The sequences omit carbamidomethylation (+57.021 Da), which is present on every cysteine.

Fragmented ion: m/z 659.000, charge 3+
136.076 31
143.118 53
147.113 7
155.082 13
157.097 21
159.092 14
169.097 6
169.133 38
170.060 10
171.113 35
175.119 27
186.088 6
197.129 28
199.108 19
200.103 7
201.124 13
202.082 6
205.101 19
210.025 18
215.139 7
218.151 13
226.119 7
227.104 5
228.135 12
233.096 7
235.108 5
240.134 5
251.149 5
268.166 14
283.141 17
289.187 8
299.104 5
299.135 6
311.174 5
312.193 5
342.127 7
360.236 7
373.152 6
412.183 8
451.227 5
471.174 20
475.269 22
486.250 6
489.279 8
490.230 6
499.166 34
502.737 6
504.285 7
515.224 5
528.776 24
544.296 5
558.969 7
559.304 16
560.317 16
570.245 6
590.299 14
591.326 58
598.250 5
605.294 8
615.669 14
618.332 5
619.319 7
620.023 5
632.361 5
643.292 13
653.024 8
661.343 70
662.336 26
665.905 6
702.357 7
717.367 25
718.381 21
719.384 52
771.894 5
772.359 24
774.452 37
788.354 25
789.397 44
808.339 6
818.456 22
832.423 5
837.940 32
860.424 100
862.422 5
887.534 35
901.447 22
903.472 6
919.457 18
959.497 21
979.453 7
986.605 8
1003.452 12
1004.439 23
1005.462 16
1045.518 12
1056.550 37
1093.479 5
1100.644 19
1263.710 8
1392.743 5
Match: VDKN[+0.9840]FINSPVAQADWAAK (confident, 99%)
Explained intensity: 28% | Cleavages seen: 12 of 17 | Precursor neutral mass: 1973.978 Da | Order not shown by the fragments: V1-F5, Q12-A13
Fragment matches: 860.424 = y8 | 789.397 = y7 | 1056.550 = y10 | 772.359 = y7-NH3 | 528.776 = y10++ | 901.447 = b8-H2O | 475.269 = y4 | 959.497 = y9 | 718.381 = b6 | 919.457 = b8 | 268.166 = int. PVA | 159.092 = imm. W | 590.299 = y5 | 218.151 = y2 | 201.124 = y2-NH3 | 605.294 = b5 | 289.187 = y3 | 147.113 = y1 | 504.285 = int. KN[+0.9840]FI | 373.152 = int. ADW | 299.135 = int. NSP | 490.230 = int. N[+0.9840]FIN | 451.227 = b8-H2O++ | 832.423 = b7

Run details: The sample was prepared from Homo sapiens. Sample conditions: material: saphenous vein tissue; clinical group: varicose vein; extract: 4 M guanidine hydrochloride extract. Ion dissociation was performed by HCD.